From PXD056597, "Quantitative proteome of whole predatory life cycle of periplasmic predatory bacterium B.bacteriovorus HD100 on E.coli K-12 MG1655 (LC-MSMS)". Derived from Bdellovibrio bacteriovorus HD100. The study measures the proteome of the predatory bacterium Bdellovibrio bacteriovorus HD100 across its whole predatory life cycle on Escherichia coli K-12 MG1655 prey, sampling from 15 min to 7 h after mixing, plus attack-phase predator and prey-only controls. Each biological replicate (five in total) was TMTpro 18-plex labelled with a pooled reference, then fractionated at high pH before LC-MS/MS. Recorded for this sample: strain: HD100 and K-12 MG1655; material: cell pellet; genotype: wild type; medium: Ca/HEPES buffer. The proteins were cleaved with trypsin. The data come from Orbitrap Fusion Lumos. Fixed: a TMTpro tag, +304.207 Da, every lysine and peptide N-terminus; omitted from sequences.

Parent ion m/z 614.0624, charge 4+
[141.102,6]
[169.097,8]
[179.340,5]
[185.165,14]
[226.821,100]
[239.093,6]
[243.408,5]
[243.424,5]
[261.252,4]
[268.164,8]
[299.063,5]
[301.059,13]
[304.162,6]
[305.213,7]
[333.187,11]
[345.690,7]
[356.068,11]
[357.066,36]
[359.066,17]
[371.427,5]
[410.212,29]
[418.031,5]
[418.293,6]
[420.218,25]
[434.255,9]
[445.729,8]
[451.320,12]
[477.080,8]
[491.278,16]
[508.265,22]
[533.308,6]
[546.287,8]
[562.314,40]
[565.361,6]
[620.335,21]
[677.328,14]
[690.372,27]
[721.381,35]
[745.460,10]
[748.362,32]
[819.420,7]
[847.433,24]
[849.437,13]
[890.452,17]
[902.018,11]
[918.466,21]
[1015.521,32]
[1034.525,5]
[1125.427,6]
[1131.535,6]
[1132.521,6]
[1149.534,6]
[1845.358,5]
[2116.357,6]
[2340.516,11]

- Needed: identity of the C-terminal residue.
  Arginine, R.

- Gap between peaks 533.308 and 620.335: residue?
  The match is serine (S): gap 87.027, residue mass 87.032.

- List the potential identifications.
  EGAQEALGMLDNAQTSISGTR
Reliability: 0.99
Other candidates: none found

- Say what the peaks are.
  333.187 (y3), 420.218 (y4), 533.308 (y5), 620.335 (y6), 721.381 (y7), 849.437 (y8), 1034.525 (y10), 1149.534 (y11), 434.255 (b1), 491.278 (b2), 562.314 (b3), 690.372 (b4), 819.420 (b5), 890.452 (b6), 1131.535 (y11-H2O), 1132.521 (y11-NH3), 305.213 (cleaved tag)

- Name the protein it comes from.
  Flagellin (fliC5, Q6H8R3), residues 185 to 205.

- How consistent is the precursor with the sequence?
  Theory gives m/z 614.0620; the error is then +0.7 ppm.

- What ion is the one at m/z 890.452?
  The peak at m/z 890.452 is assigned to b6, which represents the first 6 residues (EGAQEA), charge 1+.

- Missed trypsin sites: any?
  None present.